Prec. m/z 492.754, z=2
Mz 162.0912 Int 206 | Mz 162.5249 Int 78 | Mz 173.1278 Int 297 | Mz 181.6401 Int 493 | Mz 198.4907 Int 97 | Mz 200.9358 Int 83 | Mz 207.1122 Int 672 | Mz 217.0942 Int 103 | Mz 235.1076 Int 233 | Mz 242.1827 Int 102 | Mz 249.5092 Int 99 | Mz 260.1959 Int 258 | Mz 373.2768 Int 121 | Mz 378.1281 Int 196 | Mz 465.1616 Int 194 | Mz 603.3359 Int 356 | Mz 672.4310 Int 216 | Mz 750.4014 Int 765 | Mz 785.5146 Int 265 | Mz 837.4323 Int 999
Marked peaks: y2 260.20, y3 373.28, y5 603.34, y6 750.40, y7 837.43, b2 235.11, b2-H2O 217.09, a2 207.11, internal-FDD 378.13, internal-SFDD 465.16
Rank 1: FSFDDILK, probability 99%
Modifications: none; Calculated monoisotopic mass: 983.4964 Da; Bond coverage: 5 of 7; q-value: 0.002; Source protein: Long-chain-fatty-acid--CoA ligase 1 (FAA1, P30624); Position in protein: 238-245; Protein's organism: Saccharomyces cerevisiae; Specificity: one end was not made by the enzyme; Stretches of unproven order: L7-K8

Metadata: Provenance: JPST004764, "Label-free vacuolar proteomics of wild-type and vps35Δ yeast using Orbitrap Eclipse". The sample was prepared from Saccharomyces cerevisiae. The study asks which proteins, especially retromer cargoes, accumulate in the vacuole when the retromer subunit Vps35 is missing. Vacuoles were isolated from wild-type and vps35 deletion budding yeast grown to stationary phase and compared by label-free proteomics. Recorded for this sample: strain: BY4741; material: isolated vacuoles; genotype: wild type; time: stationary phase. Digested with trypsin. Measured on Orbitrap Eclipse (HCD).